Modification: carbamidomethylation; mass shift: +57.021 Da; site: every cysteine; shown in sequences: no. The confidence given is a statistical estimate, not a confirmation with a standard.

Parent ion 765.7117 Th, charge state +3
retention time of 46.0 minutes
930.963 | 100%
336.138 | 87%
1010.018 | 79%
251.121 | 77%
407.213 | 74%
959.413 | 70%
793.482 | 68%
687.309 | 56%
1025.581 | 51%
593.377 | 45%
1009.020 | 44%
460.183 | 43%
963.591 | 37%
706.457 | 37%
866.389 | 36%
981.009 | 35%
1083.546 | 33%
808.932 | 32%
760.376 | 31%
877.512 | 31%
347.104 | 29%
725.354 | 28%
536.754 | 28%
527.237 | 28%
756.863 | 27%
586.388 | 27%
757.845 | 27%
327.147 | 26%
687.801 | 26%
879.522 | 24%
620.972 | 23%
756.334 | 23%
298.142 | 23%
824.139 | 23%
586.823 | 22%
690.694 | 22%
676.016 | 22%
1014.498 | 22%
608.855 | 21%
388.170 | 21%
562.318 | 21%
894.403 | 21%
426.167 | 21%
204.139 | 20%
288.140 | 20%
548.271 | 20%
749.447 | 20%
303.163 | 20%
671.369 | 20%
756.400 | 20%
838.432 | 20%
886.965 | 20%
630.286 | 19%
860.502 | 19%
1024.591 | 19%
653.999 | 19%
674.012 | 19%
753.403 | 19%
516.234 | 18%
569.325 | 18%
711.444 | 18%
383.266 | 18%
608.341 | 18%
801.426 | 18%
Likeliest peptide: MFGVGEADFFACGLSLVIHPK (90%)
Modifications: only the fixed ones
Theoretical neutral mass: 2294.1228 Da
Precursor error: -4.1 ppm
Bond coverage: 9 of 20
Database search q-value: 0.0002
Marked peaks:
m/z 251.12: a(2)
m/z 336.14: b(3)
m/z 562.32: y(10)^2
m/z 593.38: y(5)
m/z 654.00: y(18)^3
m/z 671.37: y(12)^2
m/z 706.46: y(6)
m/z 793.48: y(7)
m/z 930.96: y(17)^2
m/z 963.59: y(9)
m/z 1009.02: y(19)^2

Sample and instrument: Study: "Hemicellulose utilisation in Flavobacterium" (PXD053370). Sample: Flavobacterium sp. F52. Proteins were digested with trypsin. MS used: Orbitrap Fusion.